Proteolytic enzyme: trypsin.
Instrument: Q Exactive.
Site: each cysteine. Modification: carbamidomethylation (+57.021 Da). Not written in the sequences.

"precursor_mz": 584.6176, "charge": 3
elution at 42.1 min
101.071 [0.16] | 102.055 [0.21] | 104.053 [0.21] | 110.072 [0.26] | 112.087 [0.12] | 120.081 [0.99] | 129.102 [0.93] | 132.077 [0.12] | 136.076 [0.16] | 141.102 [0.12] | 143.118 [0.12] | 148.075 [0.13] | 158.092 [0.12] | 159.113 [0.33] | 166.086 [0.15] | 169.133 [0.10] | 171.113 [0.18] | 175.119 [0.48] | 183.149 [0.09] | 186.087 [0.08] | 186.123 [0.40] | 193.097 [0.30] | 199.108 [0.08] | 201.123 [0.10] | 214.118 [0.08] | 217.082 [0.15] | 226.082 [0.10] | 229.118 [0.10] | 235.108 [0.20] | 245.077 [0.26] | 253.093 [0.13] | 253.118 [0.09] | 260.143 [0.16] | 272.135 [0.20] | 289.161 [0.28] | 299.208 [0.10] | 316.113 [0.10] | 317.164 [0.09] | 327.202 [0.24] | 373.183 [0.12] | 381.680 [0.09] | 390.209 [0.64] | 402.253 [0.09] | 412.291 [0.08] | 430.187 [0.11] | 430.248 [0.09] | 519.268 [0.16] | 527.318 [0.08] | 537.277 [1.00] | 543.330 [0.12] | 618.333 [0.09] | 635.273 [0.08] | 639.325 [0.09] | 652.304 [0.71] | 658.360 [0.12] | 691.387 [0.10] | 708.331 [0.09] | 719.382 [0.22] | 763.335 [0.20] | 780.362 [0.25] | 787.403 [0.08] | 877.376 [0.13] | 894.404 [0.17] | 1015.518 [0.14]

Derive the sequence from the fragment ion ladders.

The precursor at m/z 584.6176 with charge 3+ has a neutral mass of 1750.831 Da.

The y series goes from the C-terminus, and its starting value is water plus a proton (19.018):
y1 175.119: +156.101 = R
y2 289.161: +114.042 = N
y3 390.209: +101.048 = T
y4 537.277: +147.068 = F
y5 652.304: +115.027 = D
y6 780.362: +128.058 = Q
y7 894.404: +114.042 = N
Remaining mass between the last y ion and MH+: 857.43 = an open gap

From the N-terminus, the b series, with one proton (1.007) as its origin:
b2 260.143: +259.136 = possibly K + M (order not shown)
b3 317.164: +57.021 = G
b4 430.248: +113.084 = L/I
b5 543.330: +113.082 = L/I
b6 658.360: +115.030 = D
b7 787.403: +129.043 = E

Across the two ladders, b 787.403 to the complement of y 894.404: 71.04 = A

Putting the steps together: [259.136]GLLDEANQDFTNR. This is not a full sequence. Each L may be isoleucine.

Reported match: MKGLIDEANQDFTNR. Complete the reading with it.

259.136: MK, 259.135 by calculation
Peptide mass: 1750.831 Da (calculated).

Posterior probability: 0.98
Ions assigned: 175.119 y1, 289.161 y2, 390.209 y3, 537.277 y4, 652.304 y5, 780.362 y6, 894.404 y7, 260.143 b2, 317.164 b3, 430.248 b4, 543.330 b5, 658.360 b6, 787.403 b7, 158.092 y1-NH3, 272.135 y2-NH3, 373.183 y3-NH3, 519.268 y4-H2O, 635.273 y5-NH3, 763.335 y6-NH3, 381.680 y6-H2O++, 877.376 y7-NH3, 402.253 a4, 143.118 internal GL-CO, 171.113 internal GL, 186.087 internal AN, 186.123 internal KG, 201.123 internal ID-CO, 217.082 internal DE-CO, 229.118 internal ID, 245.077 internal DE, 299.208 internal KGL, 316.113 internal DEA, 412.291 internal KGLI, 101.071 imm. Q, 102.055 imm. E, 104.053 imm. M, 112.087 imm. R-NH3, 120.081 imm. F